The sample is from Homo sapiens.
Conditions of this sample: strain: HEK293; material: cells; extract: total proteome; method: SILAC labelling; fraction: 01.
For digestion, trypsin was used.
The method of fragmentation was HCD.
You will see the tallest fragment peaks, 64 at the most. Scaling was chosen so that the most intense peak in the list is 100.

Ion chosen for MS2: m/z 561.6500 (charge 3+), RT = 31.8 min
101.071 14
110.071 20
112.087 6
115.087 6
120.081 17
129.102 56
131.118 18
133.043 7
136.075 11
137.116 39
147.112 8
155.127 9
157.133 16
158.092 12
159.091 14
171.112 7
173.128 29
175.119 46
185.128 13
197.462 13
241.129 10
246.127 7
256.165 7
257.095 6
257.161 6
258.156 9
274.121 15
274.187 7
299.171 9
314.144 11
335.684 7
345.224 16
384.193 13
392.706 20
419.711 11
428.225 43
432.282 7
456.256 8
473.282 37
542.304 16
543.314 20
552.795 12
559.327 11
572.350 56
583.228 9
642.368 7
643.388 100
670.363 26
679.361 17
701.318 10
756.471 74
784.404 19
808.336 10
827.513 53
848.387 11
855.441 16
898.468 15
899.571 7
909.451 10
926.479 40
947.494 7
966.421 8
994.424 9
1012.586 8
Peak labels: 175.119: y1 | 274.187: y2 | 345.224: y3 | 473.282: y4 | 572.350: y5 | 643.388: y6 | 756.471: y7 | 827.513: y8 | 1012.586: y10 | 258.156: b2 | 542.304: b5 | 670.363: b6 | 335.684: b6^2+ | 784.404: b7 | 392.706: b7^2+ | 855.441: b8 | 428.225: b8^2+ | 926.479: b9 | 158.092: y1-NH3 | 257.161: y2-NH3 | 456.256: y4-NH3 | 241.129: b2-NH3 | 384.193: b7-NH3^2+ | 419.711: b8-NH3^2+ | 909.451: b9-NH3 | 642.368: a6 | 157.133: AL-CO internal | 171.112: LG internal | 185.128: AL internal | 256.165: AAL internal | 299.171: AVQ internal | 314.144: QNA internal | 101.071: Imm-Q | 112.087: Imm-R-NH3
Best candidate: TRLGNQNAALAVQAVR via the M+1 peak
Confidence: strong
Elemental formula: C70H124N26O22
Matched intensity: 64%
Backbone bonds with an ion: 12 of 15
From protein: Arf-GAP with GTPase, ANK repeat and PH domain-containing protein 3 (AGAP3, Q96P47)
Measured neutral mass: 1681.928 Da (M+1 peak)